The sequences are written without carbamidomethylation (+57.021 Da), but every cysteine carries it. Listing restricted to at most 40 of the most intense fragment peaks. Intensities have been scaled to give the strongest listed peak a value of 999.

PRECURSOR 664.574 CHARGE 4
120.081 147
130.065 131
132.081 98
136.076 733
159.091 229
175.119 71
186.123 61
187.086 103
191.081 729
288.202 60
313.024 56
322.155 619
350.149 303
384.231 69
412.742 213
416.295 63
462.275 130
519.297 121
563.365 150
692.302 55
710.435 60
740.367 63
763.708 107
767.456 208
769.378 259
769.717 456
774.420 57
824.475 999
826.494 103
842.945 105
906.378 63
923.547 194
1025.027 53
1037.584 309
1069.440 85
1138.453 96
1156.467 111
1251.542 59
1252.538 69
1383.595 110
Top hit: YWSGNSEFHFYSINVGGFFKLR (very high)
Modified residues: none; Elemental formula: C128H171N31O32; Share of listed intensity explained: 73%; Backbone bonds with an ion: 13 of 21; Observed mass: 2654.267 Da; Order not fixed by the main ion series: Y1-W2, G4-F8, F10-I13
Explained peaks: y7 at 824.475, imm(Y) at 136.076, a2 at 322.155, y20^3 isotope at 769.717, y9 at 1037.584, b2 at 350.149, y20^3 at 769.378, imm(W) at 159.091, y7^2 at 412.742, y6 at 767.456, y8 at 923.547, y4 at 563.365, imm(F) at 120.081, y8^2 at 462.275, y9^2 at 519.297, y14^2 at 842.945, y1 at 175.119, y6^2 at 384.231, y19^3 at 740.367, y3 at 416.295, y5 at 710.435, y2 at 288.202, y13^2 at 774.420

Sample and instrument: Organism(s): Homo sapiens. The peptides result from digestion with trypsin. Fragmentation used: HCD.